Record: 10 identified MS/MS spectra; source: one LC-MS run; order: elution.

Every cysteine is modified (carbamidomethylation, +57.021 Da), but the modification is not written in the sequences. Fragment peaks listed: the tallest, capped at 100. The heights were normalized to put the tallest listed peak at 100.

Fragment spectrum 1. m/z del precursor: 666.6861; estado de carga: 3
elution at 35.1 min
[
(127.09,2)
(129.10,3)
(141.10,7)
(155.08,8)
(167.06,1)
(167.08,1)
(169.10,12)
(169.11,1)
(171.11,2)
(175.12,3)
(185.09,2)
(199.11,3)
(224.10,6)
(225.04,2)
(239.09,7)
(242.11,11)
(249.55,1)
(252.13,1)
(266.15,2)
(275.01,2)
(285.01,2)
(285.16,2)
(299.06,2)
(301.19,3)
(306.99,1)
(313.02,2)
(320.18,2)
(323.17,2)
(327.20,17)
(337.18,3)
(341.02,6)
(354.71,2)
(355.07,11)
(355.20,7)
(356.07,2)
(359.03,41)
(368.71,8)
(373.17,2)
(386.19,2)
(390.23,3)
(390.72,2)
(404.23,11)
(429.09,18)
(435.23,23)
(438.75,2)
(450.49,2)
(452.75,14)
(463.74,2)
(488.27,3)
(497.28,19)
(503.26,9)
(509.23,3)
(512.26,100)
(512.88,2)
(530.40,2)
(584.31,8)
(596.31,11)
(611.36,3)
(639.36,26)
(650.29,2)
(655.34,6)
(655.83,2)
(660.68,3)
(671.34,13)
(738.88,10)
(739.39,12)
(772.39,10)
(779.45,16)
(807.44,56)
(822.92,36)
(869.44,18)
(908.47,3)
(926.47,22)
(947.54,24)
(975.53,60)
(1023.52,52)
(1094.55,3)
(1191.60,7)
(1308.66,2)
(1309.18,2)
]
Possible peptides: {"GARPSGLPAPAPGPTSSPGPAR": "almost certain"}
Molecular formula: C86H140N28O27
Ion assignments:
mz,ion
127.09,internal PG-CO
141.10,internal PA-CO
155.08,internal PG
167.08,internal PS-H2O
169.10,internal PA
171.11,internal GL
175.12,y1
185.09,internal PS
199.11,internal PT
224.10,internal PSG-H2O
242.11,internal PSG
252.13,internal PGP
266.15,internal PAP
285.16,b3
320.18,b7^2
323.17,internal PAPG
337.18,internal PAPA
355.20,internal PSGL
368.71,b8^2
373.17,internal PTSS
404.23,b9^2
435.23,y9^2
452.75,b10^2
463.74,y10^2
488.27,b11^2
497.28,y5
503.26,y11-H2O^2
512.26,y11^2
584.31,y6
596.31,y13^2
611.36,a7
639.36,b7
660.68,p-H2O^3
671.34,y7
772.39,y8
779.45,a9
807.44,b9
869.44,y9
926.47,y10
947.54,a11
975.53,b11
1023.52,y11
1094.55,y12
1191.60,y13

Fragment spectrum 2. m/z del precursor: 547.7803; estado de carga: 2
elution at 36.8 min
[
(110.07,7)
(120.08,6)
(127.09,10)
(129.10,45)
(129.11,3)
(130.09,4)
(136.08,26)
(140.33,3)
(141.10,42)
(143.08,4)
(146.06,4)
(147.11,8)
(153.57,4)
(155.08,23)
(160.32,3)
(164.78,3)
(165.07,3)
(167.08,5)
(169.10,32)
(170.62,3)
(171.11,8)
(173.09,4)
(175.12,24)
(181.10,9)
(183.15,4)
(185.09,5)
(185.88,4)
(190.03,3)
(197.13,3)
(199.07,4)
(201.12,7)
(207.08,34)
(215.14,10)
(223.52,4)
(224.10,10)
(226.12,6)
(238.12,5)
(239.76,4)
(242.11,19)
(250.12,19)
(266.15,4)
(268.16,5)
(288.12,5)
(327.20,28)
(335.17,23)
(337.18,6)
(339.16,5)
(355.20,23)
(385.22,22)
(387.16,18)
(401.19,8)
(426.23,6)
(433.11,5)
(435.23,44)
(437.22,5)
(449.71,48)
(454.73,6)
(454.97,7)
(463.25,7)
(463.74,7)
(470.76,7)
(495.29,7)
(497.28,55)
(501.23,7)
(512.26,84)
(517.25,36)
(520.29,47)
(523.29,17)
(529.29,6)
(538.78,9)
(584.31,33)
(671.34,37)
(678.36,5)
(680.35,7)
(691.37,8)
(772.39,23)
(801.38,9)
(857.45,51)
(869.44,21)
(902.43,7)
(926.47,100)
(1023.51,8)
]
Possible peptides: {"APGPTSSPGPAR": "almost certain"}
Molecular formula: C46H75N15O16
Ion assignments:
mz,ion
127.09,internal PG-CO
141.10,a2
155.08,internal PG
167.08,internal SP-H2O
169.10,b2
175.12,y1
185.09,internal SP
224.10,internal SPG-H2O
226.12,b3
242.11,internal SPG
339.16,internal SPGP
435.23,y9^2
454.73,y10-H2O^2
463.74,y10^2
497.28,y5
512.26,y11^2
538.78,p-H2O^2
584.31,y6
671.34,y7
772.39,y8
869.44,y9
902.43,b11-H2O
926.47,y10
1023.51,y11

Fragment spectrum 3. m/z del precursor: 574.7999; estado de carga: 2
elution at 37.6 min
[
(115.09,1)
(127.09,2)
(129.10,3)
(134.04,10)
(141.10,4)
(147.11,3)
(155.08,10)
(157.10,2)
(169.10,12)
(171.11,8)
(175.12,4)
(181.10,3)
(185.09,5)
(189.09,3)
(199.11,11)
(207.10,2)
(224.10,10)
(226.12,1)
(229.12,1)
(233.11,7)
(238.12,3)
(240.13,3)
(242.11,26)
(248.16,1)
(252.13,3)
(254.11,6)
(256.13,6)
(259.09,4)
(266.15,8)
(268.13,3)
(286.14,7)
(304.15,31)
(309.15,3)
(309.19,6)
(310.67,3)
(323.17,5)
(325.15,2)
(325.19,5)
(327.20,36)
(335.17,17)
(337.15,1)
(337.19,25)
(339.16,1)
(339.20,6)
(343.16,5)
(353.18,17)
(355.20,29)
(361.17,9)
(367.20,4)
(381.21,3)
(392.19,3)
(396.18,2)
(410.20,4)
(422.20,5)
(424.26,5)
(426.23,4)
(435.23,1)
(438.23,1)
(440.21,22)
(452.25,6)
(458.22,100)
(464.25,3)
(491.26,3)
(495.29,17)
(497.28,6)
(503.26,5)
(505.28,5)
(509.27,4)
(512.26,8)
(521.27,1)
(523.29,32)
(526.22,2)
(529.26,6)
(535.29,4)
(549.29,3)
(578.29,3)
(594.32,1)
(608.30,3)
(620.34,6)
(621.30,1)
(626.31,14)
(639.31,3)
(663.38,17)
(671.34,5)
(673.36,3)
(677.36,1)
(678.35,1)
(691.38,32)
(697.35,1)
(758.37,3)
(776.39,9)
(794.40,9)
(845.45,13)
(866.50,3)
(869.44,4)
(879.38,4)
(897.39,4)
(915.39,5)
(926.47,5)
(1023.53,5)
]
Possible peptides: {"PSGLPAPAPGPTS": "almost certain"}
Molecular formula: C51H81N13O17
Ion assignments:
mz,ion
127.09,internal PG-CO
141.10,internal PA-CO
155.08,internal PG
157.10,a2
169.10,internal PA
171.11,internal GL
181.10,internal PT-H2O
185.09,b2
189.09,y2-H2O
199.11,internal PT
207.10,y2
224.10,b3-H2O
226.12,internal APG
238.12,internal GPT-H2O
240.13,internal APA
242.11,b3
252.13,internal PGP
256.13,internal GPT
266.15,internal PAP
286.14,y3-H2O
304.15,y3
323.17,internal PAPG
327.20,a4
337.19,b4-H2O
339.20,internal GLPA
343.16,y4-H2O
353.18,internal PGPT
355.20,b4
361.17,y4
440.21,y5-H2O
452.25,b5
458.22,y5
491.26,internal PAPAPG
495.29,a6
521.27,internal PAPGPT
523.29,b6
529.26,y6
608.30,y7-H2O
620.34,b7
626.31,y7
663.38,a8
673.36,b8-H2O
691.38,b8
697.35,y8
776.39,y9-H2O
794.40,y9
845.45,b10

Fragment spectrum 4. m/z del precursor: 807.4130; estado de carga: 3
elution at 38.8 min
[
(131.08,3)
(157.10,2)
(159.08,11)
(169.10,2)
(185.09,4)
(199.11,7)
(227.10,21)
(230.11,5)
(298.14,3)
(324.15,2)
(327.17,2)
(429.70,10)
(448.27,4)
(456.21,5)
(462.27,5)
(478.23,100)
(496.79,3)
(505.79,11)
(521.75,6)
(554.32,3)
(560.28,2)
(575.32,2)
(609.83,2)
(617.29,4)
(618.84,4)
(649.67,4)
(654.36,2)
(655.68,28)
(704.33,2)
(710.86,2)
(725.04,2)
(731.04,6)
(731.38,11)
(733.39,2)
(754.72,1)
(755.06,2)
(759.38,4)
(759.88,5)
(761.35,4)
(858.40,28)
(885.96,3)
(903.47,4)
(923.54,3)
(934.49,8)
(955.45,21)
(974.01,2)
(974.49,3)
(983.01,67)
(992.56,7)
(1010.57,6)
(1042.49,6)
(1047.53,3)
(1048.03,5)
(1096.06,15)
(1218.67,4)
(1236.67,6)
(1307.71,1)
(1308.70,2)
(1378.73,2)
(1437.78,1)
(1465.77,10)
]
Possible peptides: {"SAAPEPPPRPPPALSPPGSGPGSGSR": "almost certain"}
Molecular formula: C105H166N32O34
Ion assignments:
mz,ion
131.08,a2
157.10,internal SP-CO
159.08,b2
169.10,internal AP
185.09,internal SP
199.11,internal PE-CO
227.10,internal PE
230.11,b3
298.14,internal APE
324.15,internal PEP
327.17,b4
429.70,y10^2
448.27,internal PPPR
456.21,b5
478.23,y11^2
521.75,y12^2
560.28,y6
617.29,y7
704.33,y8
710.86,y16^2
731.04,y23^3
731.38,y23^3+i
733.39,b15^2
754.72,y24^3
759.38,y17^2
759.88,y17^2+i
761.35,y9
858.40,y10
885.96,y19^2
903.47,b9
934.49,y20^2
955.45,y11
974.01,y21-H2O^2
974.49,y21-NH3^2
983.01,y21^2
1042.49,y12
1047.53,y22^2
1048.03,y22^2+i
1096.06,y23^2
1378.73,b14
1437.78,a15
1465.77,b15

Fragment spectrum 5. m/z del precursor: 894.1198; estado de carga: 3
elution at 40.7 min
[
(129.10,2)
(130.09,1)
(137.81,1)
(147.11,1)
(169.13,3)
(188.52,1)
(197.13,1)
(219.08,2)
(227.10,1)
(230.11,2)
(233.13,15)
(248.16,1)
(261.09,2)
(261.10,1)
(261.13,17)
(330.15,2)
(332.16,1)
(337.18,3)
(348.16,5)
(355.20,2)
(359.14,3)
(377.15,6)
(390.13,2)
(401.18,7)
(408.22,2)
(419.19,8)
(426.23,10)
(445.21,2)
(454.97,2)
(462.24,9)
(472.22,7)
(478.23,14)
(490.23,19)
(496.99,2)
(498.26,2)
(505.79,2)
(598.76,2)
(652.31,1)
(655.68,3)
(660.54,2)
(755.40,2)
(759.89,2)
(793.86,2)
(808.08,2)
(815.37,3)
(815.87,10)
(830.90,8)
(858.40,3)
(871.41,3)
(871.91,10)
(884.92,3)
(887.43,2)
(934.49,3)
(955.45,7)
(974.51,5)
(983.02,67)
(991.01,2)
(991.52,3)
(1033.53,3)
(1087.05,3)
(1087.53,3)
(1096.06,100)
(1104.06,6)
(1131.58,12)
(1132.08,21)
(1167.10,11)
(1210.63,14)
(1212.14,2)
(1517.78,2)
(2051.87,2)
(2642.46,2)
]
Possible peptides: {"M[Oxidation]LSAAPEPPPRPPPALSPPGSGPGSGSR": "highly likely"}
Molecular formula: C116H186N34O37S
Ion assignments:
mz,ion
197.13,b2-CH4SO
227.10,internal PE
230.11,internal SAA
233.13,a2
261.13,b2
330.15,b3-H2O
348.16,b3
355.20,b4-CH4SO
401.18,b4-H2O
419.19,b4
426.23,b5-CH4SO
462.24,a5
472.22,b5-H2O
478.23,y11^2
490.23,b5
858.40,y10
934.49,y20^2
955.45,y11
974.51,y21-NH3^2
983.02,y21^2
1096.06,y23^2
1131.58,y24^2
1132.08,y24^2+i
1167.10,y25^2
1210.63,y26^2
1517.78,y17

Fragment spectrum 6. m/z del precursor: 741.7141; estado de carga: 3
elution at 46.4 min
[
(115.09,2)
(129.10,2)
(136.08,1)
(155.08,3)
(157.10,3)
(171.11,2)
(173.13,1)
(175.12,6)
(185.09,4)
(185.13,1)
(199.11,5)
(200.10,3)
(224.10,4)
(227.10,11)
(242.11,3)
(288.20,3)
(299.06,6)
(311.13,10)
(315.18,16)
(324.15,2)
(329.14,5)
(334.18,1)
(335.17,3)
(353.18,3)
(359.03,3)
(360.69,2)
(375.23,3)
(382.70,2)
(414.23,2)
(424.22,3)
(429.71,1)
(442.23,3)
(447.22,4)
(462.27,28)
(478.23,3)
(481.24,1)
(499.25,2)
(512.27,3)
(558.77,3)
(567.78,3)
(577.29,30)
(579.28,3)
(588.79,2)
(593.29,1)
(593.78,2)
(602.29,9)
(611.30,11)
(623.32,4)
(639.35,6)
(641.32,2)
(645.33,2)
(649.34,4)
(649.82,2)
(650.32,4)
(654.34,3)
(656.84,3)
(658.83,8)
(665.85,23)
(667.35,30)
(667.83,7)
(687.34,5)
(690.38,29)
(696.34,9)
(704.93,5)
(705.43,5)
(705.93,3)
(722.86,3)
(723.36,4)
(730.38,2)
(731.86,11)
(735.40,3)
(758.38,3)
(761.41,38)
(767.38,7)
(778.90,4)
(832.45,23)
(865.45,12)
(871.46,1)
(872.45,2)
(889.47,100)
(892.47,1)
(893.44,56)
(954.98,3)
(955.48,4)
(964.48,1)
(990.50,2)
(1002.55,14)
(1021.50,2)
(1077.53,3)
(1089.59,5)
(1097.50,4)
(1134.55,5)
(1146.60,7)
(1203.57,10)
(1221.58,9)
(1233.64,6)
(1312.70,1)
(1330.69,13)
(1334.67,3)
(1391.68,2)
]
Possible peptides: {"SARPGPTPEPSGSLGAALDSSLR": "almost certain"}
Molecular formula: C93H155N29O34
Ion assignments:
mz,ion
155.08,internal PG
157.10,internal PS-CO
171.11,internal LG
175.12,y1
185.09,internal PS
185.13,internal AL
199.11,internal PT
200.10,internal GAA
224.10,internal PSG-H2O
227.10,internal PE
242.11,internal PSG
288.20,y2
315.18,b3
324.15,internal PEP
329.14,internal PSGS
334.18,b7^2
353.18,internal PGPT
375.23,y3
382.70,b8^2
442.23,internal PSGSL
447.22,b9^2
462.27,y4
499.25,internal PSGSLG
558.77,b12-H2O^2
567.78,b12^2
577.29,y5
602.29,b13-H2O^2
611.30,b13^2
639.35,a7
649.34,b7-H2O
650.32,b7-NH3
656.84,y14-H2O^2
658.83,b14-H2O^2
665.85,y14^2
667.35,b7
667.83,b14^2
687.34,b15-H2O^2
690.38,y6
696.34,b15^2
722.86,b16-H2O^2
723.36,b16-H2O^2+i
731.86,b16^2
758.38,b17-H2O^2
761.41,y7
767.38,b17^2
778.90,y16^2
832.45,y8
865.45,a9
871.46,y9-H2O
872.45,y9-NH3
889.47,y9
893.44,b9
954.98,y20^2
955.48,y20^2+i
990.50,b10
1002.55,y10
1077.53,b11
1089.59,y11
1134.55,b12
1146.60,y12
1203.57,b13-H2O
1221.58,b13
1233.64,y13
1330.69,y14
1334.67,b14
1391.68,b15

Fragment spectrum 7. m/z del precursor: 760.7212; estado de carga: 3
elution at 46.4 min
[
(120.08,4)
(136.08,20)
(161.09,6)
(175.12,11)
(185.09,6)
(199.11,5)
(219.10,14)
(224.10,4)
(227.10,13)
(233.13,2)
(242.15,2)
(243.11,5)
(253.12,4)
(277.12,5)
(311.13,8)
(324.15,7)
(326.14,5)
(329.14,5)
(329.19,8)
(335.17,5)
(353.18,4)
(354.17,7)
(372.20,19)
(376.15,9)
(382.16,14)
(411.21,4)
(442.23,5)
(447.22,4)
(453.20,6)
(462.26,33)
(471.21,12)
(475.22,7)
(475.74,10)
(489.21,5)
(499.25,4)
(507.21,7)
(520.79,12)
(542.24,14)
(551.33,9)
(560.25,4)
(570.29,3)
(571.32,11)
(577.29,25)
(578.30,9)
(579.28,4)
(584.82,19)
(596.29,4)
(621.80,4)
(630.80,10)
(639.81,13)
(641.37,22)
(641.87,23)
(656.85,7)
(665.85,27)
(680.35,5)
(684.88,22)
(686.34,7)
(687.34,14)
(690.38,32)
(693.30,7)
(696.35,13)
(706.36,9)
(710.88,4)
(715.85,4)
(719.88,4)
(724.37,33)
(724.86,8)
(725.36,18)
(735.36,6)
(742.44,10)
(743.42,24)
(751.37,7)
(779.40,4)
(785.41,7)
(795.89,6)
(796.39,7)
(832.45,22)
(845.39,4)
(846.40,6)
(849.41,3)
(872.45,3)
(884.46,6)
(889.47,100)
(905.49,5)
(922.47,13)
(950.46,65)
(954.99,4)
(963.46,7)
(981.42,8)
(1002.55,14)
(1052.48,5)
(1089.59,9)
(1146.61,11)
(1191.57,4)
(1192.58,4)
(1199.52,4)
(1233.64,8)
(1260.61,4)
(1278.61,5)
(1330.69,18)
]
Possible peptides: {"GSARPGPTPEPSGSLGAALDSSLR": "almost certain"}
Molecular formula: C95H158N30O35
Ion assignments:
mz,ion
175.12,y1
185.09,internal PS
199.11,internal PT
227.10,internal PE
242.15,internal LGA
324.15,internal PEP
329.14,internal PSGS
353.18,internal PGPT
372.20,b4
411.21,b9^2
442.23,internal PSGSL
462.26,y4
475.74,b10^2
499.25,internal PSGSLG
577.29,y5
596.29,b13^2
630.80,b14-H2O^2
639.81,b14^2
656.85,y14-H2O^2
665.85,y14^2
687.34,b15-H2O^2
690.38,y6
706.36,b8-H2O
715.85,b16-H2O^2
724.37,b8
724.86,b16^2
751.37,b17-H2O^2
795.89,b18^2
796.39,b18^2+i
832.45,y8
872.45,y9-NH3
889.47,y9
922.47,a10
950.46,b10
954.99,y20^2
1002.55,y10
1089.59,y11
1146.61,y12
1191.57,b13
1192.58,b13+i
1233.64,y13
1278.61,b14
1330.69,y14

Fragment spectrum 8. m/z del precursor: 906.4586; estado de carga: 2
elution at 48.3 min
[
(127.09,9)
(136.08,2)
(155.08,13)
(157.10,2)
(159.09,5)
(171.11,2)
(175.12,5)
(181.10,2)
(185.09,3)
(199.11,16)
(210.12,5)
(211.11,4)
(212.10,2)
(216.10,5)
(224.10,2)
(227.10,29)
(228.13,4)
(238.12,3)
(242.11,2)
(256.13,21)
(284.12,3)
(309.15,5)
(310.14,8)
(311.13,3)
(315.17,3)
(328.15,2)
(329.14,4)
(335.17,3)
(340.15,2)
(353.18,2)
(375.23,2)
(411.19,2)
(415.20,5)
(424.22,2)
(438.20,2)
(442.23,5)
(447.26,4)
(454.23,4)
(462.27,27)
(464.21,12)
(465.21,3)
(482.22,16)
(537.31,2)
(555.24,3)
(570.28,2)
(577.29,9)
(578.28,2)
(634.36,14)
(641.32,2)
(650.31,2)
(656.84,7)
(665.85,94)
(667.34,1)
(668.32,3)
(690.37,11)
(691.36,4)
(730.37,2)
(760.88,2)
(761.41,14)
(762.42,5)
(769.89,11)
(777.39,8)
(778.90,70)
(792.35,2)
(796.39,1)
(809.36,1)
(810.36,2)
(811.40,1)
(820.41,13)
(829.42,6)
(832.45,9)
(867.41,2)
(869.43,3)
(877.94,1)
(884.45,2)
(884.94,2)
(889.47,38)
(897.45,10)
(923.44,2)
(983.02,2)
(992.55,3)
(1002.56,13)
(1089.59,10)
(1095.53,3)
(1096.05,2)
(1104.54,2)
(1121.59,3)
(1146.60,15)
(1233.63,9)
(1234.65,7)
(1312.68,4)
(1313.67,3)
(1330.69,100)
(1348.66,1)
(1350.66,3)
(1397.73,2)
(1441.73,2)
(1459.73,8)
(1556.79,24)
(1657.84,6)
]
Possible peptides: {"GPTPEPSGSLGAALDSSLR": "almost certain"}
Molecular formula: C76H126N22O29
Ion assignments:
mz,ion
127.09,a2
155.08,b2
157.10,internal PS-CO
171.11,internal LG
175.12,y1
181.10,internal PT-H2O
185.09,internal PS
199.11,internal PT
224.10,internal PSG-H2O
227.10,internal PE
228.13,a3
238.12,b3-H2O
242.11,internal PSG
256.13,b3
310.14,internal TPE-H2O
315.17,internal GSLG
328.15,internal TPE
329.14,internal PSGS
335.17,b4-H2O
353.18,b4
375.23,y3
411.19,internal PEPS
442.23,internal PSGSL
454.23,a5
462.27,y4
464.21,b5-H2O
482.22,b5
555.24,internal PEPSGS
577.29,y5
656.84,y14-H2O^2
665.85,y14^2
690.37,y6
730.37,y15^2
761.41,y7
769.89,y16-H2O^2
778.90,y16^2
792.35,b9-H2O
810.36,b9
820.41,y17-H2O^2
829.42,y17^2
832.45,y8
869.43,y18-NH3^2
877.94,y18^2
889.47,y9
897.45,p-H2O^2
923.44,b10
1002.56,y10
1089.59,y11
1146.60,y12
1233.63,y13
1312.68,y14-H2O
1313.67,y14-NH3
1330.69,y14
1350.66,b15
1441.73,y15-H2O
1459.73,y15
1556.79,y16
1657.84,y17

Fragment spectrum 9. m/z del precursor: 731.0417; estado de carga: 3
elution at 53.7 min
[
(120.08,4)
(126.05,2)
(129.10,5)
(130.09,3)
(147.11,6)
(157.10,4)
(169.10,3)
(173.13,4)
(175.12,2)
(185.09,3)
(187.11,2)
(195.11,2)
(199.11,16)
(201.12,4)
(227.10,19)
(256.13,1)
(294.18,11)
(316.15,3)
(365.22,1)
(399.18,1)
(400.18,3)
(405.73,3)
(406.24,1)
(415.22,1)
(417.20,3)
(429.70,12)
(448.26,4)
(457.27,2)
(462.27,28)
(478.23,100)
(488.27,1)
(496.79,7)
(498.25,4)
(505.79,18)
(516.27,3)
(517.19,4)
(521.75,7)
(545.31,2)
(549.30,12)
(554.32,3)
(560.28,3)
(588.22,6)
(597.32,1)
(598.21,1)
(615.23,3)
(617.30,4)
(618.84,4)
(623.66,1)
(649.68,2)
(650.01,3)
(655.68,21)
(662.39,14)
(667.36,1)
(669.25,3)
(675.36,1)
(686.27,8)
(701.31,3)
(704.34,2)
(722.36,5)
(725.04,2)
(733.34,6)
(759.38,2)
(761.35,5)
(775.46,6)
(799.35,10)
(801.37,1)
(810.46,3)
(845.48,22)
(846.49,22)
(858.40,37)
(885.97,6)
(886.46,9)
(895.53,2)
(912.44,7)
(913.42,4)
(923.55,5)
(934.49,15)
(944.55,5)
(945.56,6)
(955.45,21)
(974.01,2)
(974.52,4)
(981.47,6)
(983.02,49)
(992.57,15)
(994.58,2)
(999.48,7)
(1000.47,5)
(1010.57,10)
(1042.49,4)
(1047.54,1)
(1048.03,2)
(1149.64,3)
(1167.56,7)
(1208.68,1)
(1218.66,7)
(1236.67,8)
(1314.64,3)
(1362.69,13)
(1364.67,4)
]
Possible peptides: {"PEPPPRPPPALSPPGSGPGSGSR": "almost certain"}
Molecular formula: C96H151N29O30
Ion assignments:
mz,ion
157.10,internal SP-CO
169.10,internal PA
173.13,internal LS-CO
175.12,y1
185.09,internal SP
195.11,internal PP
199.11,a2
201.12,internal LS
227.10,b2
429.70,y10^2
478.23,y11^2
521.75,y12^2
545.31,internal PPPRP
560.28,y6
617.30,y7
618.84,b12^2
655.68,y21^3
667.36,b13^2
725.04,p-H2O^3
759.38,y17^2
761.35,y9
858.40,y10
885.97,y19^2
886.46,y19^2+i
934.49,y20^2
955.45,y11
974.01,y21-H2O^2
974.52,y21-H2O^2+i
983.02,y21^2
1042.49,y12
1047.54,y22^2
1048.03,y22^2+i
1149.64,b11
1208.68,a12
1218.66,b12-H2O
1236.67,b12

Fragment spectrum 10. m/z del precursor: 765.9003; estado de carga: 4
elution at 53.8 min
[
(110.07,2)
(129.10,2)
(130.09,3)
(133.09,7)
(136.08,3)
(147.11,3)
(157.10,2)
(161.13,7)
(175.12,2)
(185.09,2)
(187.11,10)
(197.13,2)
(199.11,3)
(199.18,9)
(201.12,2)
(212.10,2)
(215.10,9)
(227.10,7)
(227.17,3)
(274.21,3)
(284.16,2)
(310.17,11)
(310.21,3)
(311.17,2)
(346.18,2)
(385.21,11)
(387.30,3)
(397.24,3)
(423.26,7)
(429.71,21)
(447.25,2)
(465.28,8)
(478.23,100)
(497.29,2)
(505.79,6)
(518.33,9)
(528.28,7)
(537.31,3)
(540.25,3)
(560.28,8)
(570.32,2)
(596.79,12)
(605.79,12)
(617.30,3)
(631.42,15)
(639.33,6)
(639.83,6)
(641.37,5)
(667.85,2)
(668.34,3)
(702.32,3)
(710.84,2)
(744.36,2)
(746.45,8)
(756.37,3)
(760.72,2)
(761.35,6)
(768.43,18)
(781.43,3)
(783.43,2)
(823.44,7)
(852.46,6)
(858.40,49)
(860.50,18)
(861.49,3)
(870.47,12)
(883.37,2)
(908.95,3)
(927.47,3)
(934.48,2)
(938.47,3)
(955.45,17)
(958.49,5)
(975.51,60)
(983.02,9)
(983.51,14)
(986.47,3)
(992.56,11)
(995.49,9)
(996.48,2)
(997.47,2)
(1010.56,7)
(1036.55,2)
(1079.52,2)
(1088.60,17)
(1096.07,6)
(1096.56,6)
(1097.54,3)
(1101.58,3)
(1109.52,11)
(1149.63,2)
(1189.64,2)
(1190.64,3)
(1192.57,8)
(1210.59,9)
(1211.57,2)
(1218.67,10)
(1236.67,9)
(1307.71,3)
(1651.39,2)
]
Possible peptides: {"SPVLMLSAAPEPPPRPPPALSPPGSGPGSGSR": "highly likely"}
Molecular formula: C135H218N38O41S
Ion assignments:
mz,ion
157.10,a2
175.12,y1
185.09,b2
212.10,internal GPG
284.16,b3
310.21,internal PVL
397.24,b4
429.71,y10^2
478.23,y11^2
528.28,b5
560.28,y6
617.30,y7
641.37,b6
761.35,y9
781.43,b8-H2O
852.46,b9-H2O
858.40,y10
870.47,b9
934.48,y20^2
955.45,y11
983.02,y21^2
983.51,y21^2+i
1096.07,y23^2
1096.56,b11

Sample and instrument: The sample was obtained from Homo sapiens. The method of fragmentation was HCD.